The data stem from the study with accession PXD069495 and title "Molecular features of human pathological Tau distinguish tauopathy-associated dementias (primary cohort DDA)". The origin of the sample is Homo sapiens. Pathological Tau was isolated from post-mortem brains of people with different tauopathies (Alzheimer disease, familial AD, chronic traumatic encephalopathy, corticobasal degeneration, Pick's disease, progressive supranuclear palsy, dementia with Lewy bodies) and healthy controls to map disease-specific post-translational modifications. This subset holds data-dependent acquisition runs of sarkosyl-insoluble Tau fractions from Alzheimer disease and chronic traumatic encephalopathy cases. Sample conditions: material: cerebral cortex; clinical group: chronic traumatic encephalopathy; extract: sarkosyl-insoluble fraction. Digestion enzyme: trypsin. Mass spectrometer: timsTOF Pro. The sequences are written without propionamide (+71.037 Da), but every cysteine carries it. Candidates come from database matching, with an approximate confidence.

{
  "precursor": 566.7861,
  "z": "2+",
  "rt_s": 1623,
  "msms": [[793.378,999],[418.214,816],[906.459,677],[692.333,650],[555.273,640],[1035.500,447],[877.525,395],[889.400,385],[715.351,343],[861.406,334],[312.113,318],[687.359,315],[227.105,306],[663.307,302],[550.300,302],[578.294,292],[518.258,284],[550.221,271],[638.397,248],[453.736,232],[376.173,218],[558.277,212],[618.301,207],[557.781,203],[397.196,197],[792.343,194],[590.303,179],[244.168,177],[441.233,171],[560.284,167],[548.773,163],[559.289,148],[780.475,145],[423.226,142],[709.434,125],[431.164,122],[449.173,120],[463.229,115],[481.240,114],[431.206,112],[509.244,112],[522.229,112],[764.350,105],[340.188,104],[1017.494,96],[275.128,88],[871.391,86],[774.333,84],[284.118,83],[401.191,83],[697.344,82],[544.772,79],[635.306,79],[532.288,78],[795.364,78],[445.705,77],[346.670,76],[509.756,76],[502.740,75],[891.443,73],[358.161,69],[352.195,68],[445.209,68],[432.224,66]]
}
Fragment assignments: 244.168 = y2, 418.214 = y3, 555.273 = y4, 692.333 = y5, 346.670 = y5++, 793.378 = y6, 397.196 = y6++, 906.459 = y7, 453.736 = y7++, 1035.500 = y8, 518.258 = y8++, 227.105 = b2, 340.188 = b3, 441.233 = b4, 578.294 = b5, 715.351 = b6, 889.400 = b7, 445.209 = b7++, 401.191 = y3-NH3, 1017.494 = y8-H2O, 509.244 = y8-H2O++, 423.226 = b4-H2O, 560.284 = b5-H2O, 697.344 = b6-H2O, 871.391 = b7-H2O, 550.300 = a5, 687.359 = a6, 861.406 = a7, 557.781 = precursor-H2O++, 558.277 = precursor-NH3++, 275.128 = int(HH), 284.118 = int(HC-CO), 312.113 = int(HC), 358.161 = int(THH-H2O), 376.173 = int(THH), 449.173 = int(HHC), 481.240 = int(EITH), 550.221 = int(THHC)
Best hit: PEITHHCPK, 0.99
Modified residues: only the fixed ones
Monoisotopic mass: 1131.5495 Da
Error: +7.2 ppm
Taxon: Homo sapiens
Termini: one end was not made by the enzyme